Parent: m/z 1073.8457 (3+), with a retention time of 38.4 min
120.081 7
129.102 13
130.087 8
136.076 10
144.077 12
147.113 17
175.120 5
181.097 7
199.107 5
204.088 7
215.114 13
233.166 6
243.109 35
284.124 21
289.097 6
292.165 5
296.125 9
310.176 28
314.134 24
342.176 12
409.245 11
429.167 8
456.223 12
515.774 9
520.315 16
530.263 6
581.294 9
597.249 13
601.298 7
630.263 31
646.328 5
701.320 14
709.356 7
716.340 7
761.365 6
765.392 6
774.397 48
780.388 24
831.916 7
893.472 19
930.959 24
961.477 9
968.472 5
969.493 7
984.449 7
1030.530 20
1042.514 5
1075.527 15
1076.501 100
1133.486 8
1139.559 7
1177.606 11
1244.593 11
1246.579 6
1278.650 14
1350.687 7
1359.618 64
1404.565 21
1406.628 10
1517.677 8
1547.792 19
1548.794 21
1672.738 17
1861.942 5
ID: LFDNRDSLDPADPTDPTATFHLAQGDVYK (confident)
Modified residues: none; Calculated mass: 3218.5156 Da; Precursor mass error: -0.1 ppm; Bonds covered: 18 of 28; Taxon: Equus caballus; Measured neutral mass: 3218.515 Da; Residues whose order the peaks leave open: L1-R5, S7-L8, P10-A11, P13-T14, P16-A18, G25-D26
Peak identities:
120.081 7 F immonium
129.102 13 y1-H2O
130.087 8 y1-NH3
136.076 10 Y immonium
144.077 12 unassigned
147.113 17 y1
175.120 5 unassigned
181.097 7 int PT-H2O
199.107 5 int PT
204.088 7 unassigned
215.114 13 unassigned
233.166 6 a2
243.109 35 unassigned
284.124 21 int DPA
289.097 6 unassigned
292.165 5 y2-H2O
296.125 9 int DPT-H2O
310.176 28 y2
314.134 24 int DPT
342.176 12 unassigned
409.245 11 y3
429.167 8 unassigned
456.223 12 unassigned
515.774 9 y9^2+
520.315 16 unassigned
530.263 6 unassigned
581.294 9 y5
597.249 13 int PADPTD
601.298 7 unassigned
630.263 31 unassigned
646.328 5 b5
701.320 14 unassigned
709.356 7 y6
716.340 7 unassigned
761.365 6 b6
765.392 6 y14-H2O^2+
774.397 48 y14^2+
780.388 24 y7
831.916 7 y15^2+
893.472 19 y8
930.959 24 y17^2+
961.477 9 b8
968.472 5 unassigned
969.493 7 unassigned
984.449 7 unassigned
1030.530 20 y9
1042.514 5 unassigned
1075.527 15 unassigned
1076.501 100 b9
1133.486 8 unassigned
1139.559 7 unassigned
1177.606 11 y10
1244.593 11 b11
1246.579 6 unassigned
1278.650 14 y11
1350.687 7 unassigned
1359.618 64 b12
1404.565 21 unassigned
1406.628 10 unassigned
1517.677 8 unassigned
1547.792 19 y14
1548.794 21 y14 isotope
1672.738 17 b15
1861.942 5 unassigned

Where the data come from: The sample under study is from Equus caballus. Experimental condition: material: embryo (conceptus). The protein sample was treated with trypsin for digestion. How were the spectra acquired? On Q Exactive HF, using HCD.